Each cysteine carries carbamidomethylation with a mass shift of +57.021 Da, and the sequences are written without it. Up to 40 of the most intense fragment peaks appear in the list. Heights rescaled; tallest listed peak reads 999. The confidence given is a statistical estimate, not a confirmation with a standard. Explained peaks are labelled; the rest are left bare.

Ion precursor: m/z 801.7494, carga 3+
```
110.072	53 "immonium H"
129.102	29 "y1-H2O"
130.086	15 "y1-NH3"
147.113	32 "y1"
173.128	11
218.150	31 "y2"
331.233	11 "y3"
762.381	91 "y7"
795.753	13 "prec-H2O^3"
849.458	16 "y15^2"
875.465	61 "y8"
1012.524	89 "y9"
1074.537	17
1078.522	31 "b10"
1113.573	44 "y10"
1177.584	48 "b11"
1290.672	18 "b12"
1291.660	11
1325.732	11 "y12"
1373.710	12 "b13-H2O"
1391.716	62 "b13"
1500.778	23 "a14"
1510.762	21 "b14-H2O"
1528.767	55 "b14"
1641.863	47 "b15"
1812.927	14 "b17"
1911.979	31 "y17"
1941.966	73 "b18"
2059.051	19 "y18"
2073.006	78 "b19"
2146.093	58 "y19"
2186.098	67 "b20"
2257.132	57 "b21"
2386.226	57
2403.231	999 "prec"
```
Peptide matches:
- SGISFVDRSEVLTHIGNEMLAK [99%]
Modifications: none; Formula: C104H171N29O34S; Calculated mass: 2402.2264 Da; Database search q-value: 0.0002; Neutral mass: 2402.226 Da

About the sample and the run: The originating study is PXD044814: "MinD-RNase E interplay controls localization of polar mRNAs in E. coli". Origin (species): Escherichia coli. Minicells purified and lysed; anti-GFP pull-down of MS2-GFP-bound mRNA-protein complexes; on-bead trypsin digestion, C18 stage tips; nano-UPLC (Easy-nLC1000) 240-min gradient on Q Exactive Plus, HCD; MaxQuant/Perseus analysis. Sample details: strain: chi1488 (minicell-producing); material: minicells (cell poles); extract: anti-GFP pull-down of MS2-GFP-bound RNA, on-bead tryptic digest. Protease: trypsin. Instrument for these spectra: Q Exactive Plus. Charge deconvolution was applied to those fragments whose charge was readable.